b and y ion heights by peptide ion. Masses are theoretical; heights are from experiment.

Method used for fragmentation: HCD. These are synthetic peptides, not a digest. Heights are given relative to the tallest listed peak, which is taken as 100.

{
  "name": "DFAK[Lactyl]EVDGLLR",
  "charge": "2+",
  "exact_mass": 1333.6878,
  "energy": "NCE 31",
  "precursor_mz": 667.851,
  "m_z": [801.446,175.119,458.309,263.103,573.336,1072.600,672.404,1001.563,663.298,334.140,534.256],
  "intensity": [100,88,71,69,58,56,55,45,14,14,4],
  "annotation": ["y(7)","y(1)","y(4)","b(2)","y(5)","y(9)","y(6)","y(8)","b(5)","b(3)","b(4)"]
}

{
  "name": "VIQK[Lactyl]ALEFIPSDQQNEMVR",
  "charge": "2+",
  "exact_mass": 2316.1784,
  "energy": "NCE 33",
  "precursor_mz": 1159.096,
  "m_z": [1203.542,904.431,1463.695,175.119,1316.626,612.372,541.334,725.456,1592.737,854.498,341.218,1705.821,1776.859,1001.567,213.160],
  "intensity": [100,20,20,15,12,11,10,10,9,7,7,6,6,5,5],
  "annotation": ["y(10)","y(7)","y(12)","y(1)","y(11)","b(5)","b(4)","b(6)","y(13)","b(7)","b(3)","y(14)","y(15)","b(8)","b(2)"]
}

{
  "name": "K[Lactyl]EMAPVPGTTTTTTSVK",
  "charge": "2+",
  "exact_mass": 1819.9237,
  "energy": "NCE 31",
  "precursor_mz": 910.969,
  "m_z": [1093.573,461.206,1289.695,330.166,532.244,547.290,728.365,1360.732,1491.772,629.296,838.452,939.499,737.404,147.113,996.521,636.356,1192.642,535.309,434.261,333.213,680.870,645.351,983.487,596.825,246.181,1620.815,1387.677,825.417,1185.582,746.390,470.253,882.439],
  "intensity": [100,77,66,63,32,14,11,10,8,5,5,5,4,4,4,3,3,3,3,3,2,1,1,1,1,1,1,1,1,1,1,1],
  "annotation": ["y(11)","b(3)","y(13)","b(2)","b(4)","y(11)^2","b(6)","y(14)","y(15)","b(5)","y(8)","y(9)","y(7)","y(1)","y(10)","y(6)","y(12)","y(5)","y(4)","y(3)","y(14)^2","y(13)^2","b(9)","y(12)^2","y(2)","y(16)","b(13)","b(7)","b(11)","y(15)^2","y(9)^2","b(8)"]
}

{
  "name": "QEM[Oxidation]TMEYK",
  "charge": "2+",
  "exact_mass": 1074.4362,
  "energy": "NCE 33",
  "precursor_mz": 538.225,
  "m_z": [570.259,147.113,310.176,258.108],
  "intensity": [100,56,26,16],
  "annotation": ["y(4)","y(1)","y(2)","b(2)"]
}

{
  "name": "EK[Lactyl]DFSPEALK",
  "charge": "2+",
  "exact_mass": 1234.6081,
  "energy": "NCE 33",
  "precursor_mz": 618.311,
  "m_z": [906.457,557.329,644.361,791.430,331.234,147.113,260.197,330.166,445.193,460.277,553.790,1106.573,679.293,279.168,592.261,905.389],
  "intensity": [100,74,54,40,22,17,16,11,5,5,3,2,1,1,1,1],
  "annotation": ["y(8)","y(5)","y(6)","y(7)","y(3)","y(1)","y(2)","b(2)","b(3)","y(4)","y(9)^2","y(9)","b(5)","y(5)^2","b(4)","b(7)"]
}